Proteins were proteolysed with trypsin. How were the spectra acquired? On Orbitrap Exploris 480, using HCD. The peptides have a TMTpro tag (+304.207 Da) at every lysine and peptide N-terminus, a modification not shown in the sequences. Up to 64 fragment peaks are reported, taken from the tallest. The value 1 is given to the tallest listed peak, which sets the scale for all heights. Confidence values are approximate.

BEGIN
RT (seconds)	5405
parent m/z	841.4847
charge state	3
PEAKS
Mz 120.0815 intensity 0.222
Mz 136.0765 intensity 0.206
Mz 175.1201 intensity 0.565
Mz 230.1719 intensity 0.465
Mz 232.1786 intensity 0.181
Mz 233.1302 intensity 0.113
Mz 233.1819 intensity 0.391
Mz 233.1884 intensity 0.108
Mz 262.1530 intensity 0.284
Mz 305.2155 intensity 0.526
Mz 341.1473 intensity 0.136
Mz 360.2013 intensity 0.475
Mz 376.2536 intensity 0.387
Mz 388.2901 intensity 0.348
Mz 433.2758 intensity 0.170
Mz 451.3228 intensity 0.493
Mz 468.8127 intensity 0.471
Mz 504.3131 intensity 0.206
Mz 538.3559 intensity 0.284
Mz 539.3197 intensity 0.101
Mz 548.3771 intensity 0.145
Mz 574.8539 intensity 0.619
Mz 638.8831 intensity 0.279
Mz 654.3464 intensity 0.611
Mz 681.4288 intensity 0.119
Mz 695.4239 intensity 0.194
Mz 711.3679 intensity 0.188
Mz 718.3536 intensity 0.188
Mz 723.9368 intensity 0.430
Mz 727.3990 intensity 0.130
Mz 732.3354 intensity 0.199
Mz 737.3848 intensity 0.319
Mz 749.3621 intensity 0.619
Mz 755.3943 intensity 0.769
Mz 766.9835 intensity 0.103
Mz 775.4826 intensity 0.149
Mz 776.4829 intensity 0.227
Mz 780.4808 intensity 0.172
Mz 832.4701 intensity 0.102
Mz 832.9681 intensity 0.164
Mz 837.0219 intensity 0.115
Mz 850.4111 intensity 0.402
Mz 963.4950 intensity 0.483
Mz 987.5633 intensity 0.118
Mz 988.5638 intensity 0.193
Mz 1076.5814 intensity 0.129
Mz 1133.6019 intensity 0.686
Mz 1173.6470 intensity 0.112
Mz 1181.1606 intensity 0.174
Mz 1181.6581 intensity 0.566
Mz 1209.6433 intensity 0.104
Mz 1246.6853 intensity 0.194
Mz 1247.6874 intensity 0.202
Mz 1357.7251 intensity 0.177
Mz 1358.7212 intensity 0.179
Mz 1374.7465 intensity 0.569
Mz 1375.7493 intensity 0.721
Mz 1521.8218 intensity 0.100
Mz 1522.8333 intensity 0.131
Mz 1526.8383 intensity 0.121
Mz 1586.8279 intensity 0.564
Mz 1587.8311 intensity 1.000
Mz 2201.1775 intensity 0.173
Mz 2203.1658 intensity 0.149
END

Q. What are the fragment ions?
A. 175.1201 (y1 +R) | 360.2013 (y3 +GQ) | 749.3621 (y6 +PYE) | 850.4111 (y7 +T) | 963.4950 (y8 +I) | 1076.5814 (y9 +I) | 1133.6019 (y10 +G) | 1246.6853 (y11 +I) | 1374.7465 (y12 +Q) | 1586.8279 (y14 +PD) | 376.2536 (b1 +A) | 433.2758 (b2 +G) | 504.3131 (b3 +A) | 468.8127 (b4(2+) +K) | 574.8539 (b6(2+) +PD) | 638.8831 (b7(2+) +Q) | 695.4239 (b8(2+) +I) | 723.9368 (b9(2+) +G) | 780.4808 (b10(2+) +I) | 837.0219 (b11(2+) +I) | 732.3354 (y6-NH3) | 1357.7251 (y12-NH3) | 341.1473 (internal PDQ) | 136.0765 (immonium Y) | 305.2155 (whole tag) | 1247.6874 (y11 M+1) | 1358.7212 (y12-NH3 M+1) | 1375.7493 (y12 M+1) | 1587.8311 (y14 M+1)

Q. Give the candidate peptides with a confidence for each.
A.
1. AGAKPDQIGIITPYEGQR | 99%